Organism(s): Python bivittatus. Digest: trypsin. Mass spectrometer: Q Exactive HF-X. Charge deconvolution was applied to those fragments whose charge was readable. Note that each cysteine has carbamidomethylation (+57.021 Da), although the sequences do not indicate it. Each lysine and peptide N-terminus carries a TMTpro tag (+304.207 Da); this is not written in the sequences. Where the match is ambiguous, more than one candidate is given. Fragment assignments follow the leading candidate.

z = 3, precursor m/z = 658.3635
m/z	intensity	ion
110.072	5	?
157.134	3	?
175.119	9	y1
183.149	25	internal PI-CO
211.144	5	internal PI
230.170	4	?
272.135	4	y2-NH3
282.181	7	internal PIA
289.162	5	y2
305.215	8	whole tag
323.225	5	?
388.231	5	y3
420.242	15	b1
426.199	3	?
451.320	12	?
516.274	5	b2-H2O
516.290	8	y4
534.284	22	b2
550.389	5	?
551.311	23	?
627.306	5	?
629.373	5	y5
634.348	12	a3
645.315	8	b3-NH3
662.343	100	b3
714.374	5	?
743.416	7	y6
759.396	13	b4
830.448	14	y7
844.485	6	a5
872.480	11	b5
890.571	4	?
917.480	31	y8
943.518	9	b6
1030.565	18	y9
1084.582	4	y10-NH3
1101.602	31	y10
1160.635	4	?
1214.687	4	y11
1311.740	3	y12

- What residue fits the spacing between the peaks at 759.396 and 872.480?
  The gap comes to 113.084. The residue that fits is leucine or isoleucine (L/I), residue mass 113.084.

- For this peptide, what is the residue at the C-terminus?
  R (arginine).

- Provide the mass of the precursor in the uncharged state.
  Subtract 1.00728 from the m/z and multiply the result by 3: 1972.069 Da.

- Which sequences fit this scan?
  DNQPIALSSNIQVNR (prob. 99%)

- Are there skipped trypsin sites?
  No missed cleavages.

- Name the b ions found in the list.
  b1, b2, b3, b4, b5 and b6.

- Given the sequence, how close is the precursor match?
  The theoretical m/z is 658.3627, which gives an error of +1.2 ppm.

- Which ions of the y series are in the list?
  y1, y2, y3, y4, y5, y6, y7, y8, y9, y10, y11 and y12.